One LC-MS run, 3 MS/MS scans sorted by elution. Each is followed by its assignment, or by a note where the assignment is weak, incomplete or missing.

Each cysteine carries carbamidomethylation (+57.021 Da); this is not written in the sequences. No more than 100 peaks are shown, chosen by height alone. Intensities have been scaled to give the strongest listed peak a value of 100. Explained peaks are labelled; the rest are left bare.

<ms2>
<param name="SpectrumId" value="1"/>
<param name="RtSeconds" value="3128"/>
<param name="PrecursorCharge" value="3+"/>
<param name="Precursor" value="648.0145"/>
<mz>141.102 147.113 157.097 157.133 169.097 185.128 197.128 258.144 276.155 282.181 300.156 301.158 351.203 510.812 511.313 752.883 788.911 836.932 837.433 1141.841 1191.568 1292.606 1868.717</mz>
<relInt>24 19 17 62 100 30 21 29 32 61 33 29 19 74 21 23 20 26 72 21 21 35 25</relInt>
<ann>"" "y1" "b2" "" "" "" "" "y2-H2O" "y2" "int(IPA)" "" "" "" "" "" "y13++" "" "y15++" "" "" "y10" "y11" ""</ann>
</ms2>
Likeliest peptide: GVIPALVTPFRDGEVDEK [0.90]
Elemental formula: C87H140N22O28
Explained intensity: 32%
Protein: 4-hydroxy-tetrahydrodipicolinate synthase (dapA, Q9A900)
Protein positions: 8-25
Taxon: Caulobacter vibrioides
Order taken from the database: G1-V2, P4-A5, L6-V7, P9-D16

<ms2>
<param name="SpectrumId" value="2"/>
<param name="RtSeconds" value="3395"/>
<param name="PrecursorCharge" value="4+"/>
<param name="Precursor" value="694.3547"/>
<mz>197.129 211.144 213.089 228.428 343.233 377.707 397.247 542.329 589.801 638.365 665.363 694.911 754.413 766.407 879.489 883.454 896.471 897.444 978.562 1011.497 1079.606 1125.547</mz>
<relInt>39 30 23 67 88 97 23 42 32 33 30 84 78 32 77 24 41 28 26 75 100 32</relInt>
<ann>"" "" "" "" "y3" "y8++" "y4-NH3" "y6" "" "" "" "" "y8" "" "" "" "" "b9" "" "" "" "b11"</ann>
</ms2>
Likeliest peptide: GEDKGPLEALDIRPVWEDPDGAAPVK [0.60]

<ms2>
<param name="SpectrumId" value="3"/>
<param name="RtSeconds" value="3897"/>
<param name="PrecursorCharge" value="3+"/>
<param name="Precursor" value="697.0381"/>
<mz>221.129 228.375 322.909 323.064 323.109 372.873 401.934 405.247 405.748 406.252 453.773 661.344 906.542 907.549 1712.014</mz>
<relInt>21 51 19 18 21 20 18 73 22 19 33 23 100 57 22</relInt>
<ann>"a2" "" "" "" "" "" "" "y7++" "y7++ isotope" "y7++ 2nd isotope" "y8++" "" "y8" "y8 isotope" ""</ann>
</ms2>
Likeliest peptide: TFEQFLSTASAPPPDLIVR [0.60]

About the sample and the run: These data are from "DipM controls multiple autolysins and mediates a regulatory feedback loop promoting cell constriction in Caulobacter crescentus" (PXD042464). The origin of the sample is Caulobacter vibrioides. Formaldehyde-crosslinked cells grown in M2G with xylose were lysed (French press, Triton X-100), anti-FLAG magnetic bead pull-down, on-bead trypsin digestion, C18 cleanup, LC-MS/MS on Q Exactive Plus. Conditions of this sample: strain: NA1000 derivative; material: cells; extract: anti-FLAG co-immunoprecipitation after formaldehyde crosslinking. Digestion protease: trypsin. Acquisition: HCD on Q Exactive Plus.